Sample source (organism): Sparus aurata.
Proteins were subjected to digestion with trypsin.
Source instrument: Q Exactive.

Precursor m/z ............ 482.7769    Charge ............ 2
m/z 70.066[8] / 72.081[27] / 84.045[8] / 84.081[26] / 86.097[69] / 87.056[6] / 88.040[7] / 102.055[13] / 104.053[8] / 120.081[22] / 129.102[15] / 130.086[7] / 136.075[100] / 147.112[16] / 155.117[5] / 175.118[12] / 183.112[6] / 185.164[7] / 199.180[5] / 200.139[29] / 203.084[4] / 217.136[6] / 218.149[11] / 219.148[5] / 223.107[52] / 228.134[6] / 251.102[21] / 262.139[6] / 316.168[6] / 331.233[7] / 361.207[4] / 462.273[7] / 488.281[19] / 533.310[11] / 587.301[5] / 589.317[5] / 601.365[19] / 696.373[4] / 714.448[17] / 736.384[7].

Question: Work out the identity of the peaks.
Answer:
175.118 → y1
488.281 → y4
601.365 → y5
714.448 → y6
251.102 → b2
223.107 → a2
84.045 → Imm-E-H2O
86.097 → Imm-L/I
102.055 → Imm-E
136.075 → Imm-Y

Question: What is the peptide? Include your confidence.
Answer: SYLLALER
Posterior probability: 0.99
Close rivals: none

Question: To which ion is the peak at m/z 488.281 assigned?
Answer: m/z 488.281 is due to y4, that is, the last 4 residues (ALER), charge 1+.

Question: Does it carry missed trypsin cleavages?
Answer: Missed cleavages: none.

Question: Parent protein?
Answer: Spliceosome associated factor 3, U4/U6 recycling protein (SART3, A0A671X2E6), residues 366 to 373.

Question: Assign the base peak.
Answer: m/z 136.075, ion Imm-Y, the immonium ion of tyrosine.